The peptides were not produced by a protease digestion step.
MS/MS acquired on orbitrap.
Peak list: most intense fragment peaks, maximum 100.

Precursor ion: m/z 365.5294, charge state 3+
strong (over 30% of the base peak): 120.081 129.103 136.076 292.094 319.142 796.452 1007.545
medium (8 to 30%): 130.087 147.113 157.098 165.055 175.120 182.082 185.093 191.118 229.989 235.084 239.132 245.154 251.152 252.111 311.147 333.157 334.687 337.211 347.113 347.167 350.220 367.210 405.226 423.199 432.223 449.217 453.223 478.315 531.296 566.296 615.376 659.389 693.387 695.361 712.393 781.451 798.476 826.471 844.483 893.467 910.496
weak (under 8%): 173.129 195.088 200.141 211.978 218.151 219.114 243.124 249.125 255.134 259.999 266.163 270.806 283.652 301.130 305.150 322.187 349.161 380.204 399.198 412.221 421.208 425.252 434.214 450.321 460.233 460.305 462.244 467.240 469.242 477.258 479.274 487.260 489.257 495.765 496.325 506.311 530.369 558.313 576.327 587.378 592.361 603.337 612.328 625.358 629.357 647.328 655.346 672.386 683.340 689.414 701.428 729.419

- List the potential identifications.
  SPNHKVLHY
Est. probability: 99%

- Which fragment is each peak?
  136.076 → imm. Y
319.142 → y2
1007.545 → y8
796.452 → y6
910.496 → y7
478.315 → int(HKVL)
182.082 → y1
659.389 → y5
893.467 → y7-NH3
157.098 → a2
531.296 → y4
185.093 → b2
432.223 → y3
350.220 → int(VLH)
349.161 → int(PNH)
479.274 → int(NHKV)
380.204 → int(NHK)
301.130 → y2-H2O
576.327 → int(PNHKV)
477.258 → int(PNHK)
689.414 → int(PNHKVL)
495.765 → y8-NH3^2